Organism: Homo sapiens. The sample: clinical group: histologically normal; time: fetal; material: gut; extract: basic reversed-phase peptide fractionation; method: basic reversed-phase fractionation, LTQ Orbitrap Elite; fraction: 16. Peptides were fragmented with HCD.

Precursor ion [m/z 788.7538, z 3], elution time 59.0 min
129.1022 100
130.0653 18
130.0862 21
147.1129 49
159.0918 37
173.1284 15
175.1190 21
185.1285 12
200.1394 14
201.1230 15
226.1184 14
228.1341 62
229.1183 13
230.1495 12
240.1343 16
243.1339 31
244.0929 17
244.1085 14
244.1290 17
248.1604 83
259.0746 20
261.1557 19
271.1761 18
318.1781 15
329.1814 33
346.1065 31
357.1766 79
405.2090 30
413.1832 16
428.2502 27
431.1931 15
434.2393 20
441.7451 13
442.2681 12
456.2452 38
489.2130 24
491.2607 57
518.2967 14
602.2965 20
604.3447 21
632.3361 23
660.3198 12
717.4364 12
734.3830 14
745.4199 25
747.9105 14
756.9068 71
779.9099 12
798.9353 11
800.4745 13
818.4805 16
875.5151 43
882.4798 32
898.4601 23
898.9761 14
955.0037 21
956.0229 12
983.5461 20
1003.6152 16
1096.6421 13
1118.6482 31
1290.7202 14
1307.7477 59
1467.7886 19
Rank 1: GGLEVLAEKC[Carbamidomethyl]PNLTHLNLSGNK (99%)
Calculated mass: 2363.2267 Da; Cleavages seen: 12 of 21; Species: Homo sapiens; Precursor neutral mass: 2363.240 Da; Residues whose order the peaks leave open: G1-L3, A7-T14
Assigned peaks: 147.11 (y1), 261.16 (y2), 318.18 (y3), 405.21 (y4), 518.30 (y5), 632.34 (y6), 745.42 (y7), 882.48 (y8), 441.75 (y8^2), 898.46 (y16^2), 955.00 (y17^2), 228.13 (b3), 357.18 (b4), 456.25 (b5), 129.10 (y1-H2O), 130.09 (y1-NH3), 244.13 (y2-NH3), 200.14 (a3), 329.18 (a4), 428.25 (a5), 442.27 (internal-LAEK), 489.21 (internal-AEKC[Carbamidomethyl])